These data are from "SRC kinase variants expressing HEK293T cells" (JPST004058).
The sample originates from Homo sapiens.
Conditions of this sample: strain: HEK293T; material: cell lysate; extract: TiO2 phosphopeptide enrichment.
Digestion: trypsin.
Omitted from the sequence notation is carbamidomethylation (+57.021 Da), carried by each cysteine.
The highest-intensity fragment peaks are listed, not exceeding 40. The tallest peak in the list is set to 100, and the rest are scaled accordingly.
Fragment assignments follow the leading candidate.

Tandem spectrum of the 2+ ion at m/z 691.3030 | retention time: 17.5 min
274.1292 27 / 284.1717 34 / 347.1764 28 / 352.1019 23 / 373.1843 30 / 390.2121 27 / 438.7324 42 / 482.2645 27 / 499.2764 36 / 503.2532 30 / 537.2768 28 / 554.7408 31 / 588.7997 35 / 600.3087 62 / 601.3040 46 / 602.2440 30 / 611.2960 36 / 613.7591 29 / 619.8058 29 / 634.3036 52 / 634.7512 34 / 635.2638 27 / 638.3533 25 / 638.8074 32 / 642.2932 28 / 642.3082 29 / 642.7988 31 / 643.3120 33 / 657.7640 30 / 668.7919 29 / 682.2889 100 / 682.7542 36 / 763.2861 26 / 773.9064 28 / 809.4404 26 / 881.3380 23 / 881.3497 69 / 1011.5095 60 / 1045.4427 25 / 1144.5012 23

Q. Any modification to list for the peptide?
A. Yep: phosphorylation on S6.

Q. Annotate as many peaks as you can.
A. 503.2532 (y4), 600.3087 (y5 +P), 881.3497 (y7 +NS[+79.9663]), 554.7408 (y9 2+ +VQ), 634.7512 (y10 2+ +C), 373.1843 (b3 +LCV), 642.3082 (p-H3PO4 2+), 682.2889 (p-H2O 2+)

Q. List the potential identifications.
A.
1. LCVQNS[+79.9663]PQEAR | 99%

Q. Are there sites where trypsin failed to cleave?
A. No missed cleavages.

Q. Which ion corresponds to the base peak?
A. The peak at m/z 682.2889 is assigned to p-H2O 2+, which represents the whole peptide after loss of water.

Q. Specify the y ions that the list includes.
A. y4, y5, y7, y9 and y10.

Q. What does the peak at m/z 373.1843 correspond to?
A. The peak at m/z 373.1843 comes from b3, that is, the first 3 residues (LCV), charge 1+.